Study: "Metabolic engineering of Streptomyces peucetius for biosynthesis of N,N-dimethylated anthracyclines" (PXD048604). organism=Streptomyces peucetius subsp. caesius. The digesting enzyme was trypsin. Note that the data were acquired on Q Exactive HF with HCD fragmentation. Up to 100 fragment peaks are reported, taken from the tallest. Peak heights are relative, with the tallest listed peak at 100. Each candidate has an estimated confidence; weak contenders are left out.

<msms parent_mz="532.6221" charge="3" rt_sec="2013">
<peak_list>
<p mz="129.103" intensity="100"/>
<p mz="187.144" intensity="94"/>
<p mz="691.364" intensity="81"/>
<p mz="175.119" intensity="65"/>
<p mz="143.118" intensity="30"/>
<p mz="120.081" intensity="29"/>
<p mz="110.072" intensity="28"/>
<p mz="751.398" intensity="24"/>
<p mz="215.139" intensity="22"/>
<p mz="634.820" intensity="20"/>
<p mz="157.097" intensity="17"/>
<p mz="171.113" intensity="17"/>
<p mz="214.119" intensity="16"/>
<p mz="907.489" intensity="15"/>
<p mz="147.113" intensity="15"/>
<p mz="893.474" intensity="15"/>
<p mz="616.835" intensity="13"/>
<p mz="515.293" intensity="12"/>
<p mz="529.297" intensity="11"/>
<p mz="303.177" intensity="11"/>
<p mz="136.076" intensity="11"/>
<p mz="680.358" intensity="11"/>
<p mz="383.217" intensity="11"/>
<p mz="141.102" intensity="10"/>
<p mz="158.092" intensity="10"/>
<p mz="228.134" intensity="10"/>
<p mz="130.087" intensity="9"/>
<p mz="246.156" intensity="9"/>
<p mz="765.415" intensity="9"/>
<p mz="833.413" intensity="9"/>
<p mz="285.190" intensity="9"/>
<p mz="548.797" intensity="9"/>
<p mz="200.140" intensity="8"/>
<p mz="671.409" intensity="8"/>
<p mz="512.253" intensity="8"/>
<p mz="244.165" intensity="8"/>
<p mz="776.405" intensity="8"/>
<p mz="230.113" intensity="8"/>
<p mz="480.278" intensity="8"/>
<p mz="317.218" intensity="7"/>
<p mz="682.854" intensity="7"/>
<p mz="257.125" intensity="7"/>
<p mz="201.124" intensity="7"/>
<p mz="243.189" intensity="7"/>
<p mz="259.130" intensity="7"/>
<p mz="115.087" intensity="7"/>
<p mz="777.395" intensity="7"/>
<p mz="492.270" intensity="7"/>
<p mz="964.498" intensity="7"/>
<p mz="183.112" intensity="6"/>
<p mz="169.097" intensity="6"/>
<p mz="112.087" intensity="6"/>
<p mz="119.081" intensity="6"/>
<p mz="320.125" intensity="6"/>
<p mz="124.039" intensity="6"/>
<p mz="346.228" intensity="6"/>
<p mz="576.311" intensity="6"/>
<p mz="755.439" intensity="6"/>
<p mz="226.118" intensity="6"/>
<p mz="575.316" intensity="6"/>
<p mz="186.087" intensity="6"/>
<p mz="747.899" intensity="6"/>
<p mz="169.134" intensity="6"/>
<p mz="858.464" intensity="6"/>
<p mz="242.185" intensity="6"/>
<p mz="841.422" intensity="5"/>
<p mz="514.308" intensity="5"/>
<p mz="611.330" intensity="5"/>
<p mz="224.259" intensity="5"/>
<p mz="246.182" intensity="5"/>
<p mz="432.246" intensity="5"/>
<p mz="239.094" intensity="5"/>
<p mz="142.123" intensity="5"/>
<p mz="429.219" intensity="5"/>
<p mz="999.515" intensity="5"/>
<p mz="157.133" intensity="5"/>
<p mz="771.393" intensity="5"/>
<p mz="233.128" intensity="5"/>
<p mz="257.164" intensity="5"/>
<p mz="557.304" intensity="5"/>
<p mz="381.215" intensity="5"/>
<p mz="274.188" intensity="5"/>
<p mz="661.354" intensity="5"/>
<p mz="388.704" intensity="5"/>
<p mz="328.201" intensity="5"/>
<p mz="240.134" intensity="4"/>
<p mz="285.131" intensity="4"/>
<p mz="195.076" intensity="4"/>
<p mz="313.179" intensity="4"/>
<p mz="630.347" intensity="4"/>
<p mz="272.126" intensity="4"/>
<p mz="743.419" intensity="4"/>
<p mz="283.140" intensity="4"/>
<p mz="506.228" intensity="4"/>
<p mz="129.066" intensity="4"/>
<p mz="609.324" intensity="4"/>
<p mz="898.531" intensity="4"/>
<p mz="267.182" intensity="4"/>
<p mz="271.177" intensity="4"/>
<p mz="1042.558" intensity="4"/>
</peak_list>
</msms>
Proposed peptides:
* TLLGDRVTEVEAHR (confidence 99%)
Modifications: none; Chemical formula: C67H114N22O23; Calculated monoisotopic mass: 1594.8427 Da; Error: +1.1 ppm; Backbone bonds with an ion: 9 of 13; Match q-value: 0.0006; Neutral mass: 1594.844 Da; Stretches of unproven order: G4-D5, R6-V7, T8-E9, A12-H13
Ions assigned:
mz,ion
187.14,a(2)
691.36,y(12)++
175.12,y(1)
110.07,immonium H
215.14,b(2)
634.82,y(11)++
383.22,y(3)
158.09,y(1)-NH3
548.80,y(9)++
512.25,y(4)
682.85,y(12)-NH3++
112.09,immonium R-NH3
755.44,b(7)
747.90,y(13)++
841.42,y(7)
611.33,y(5)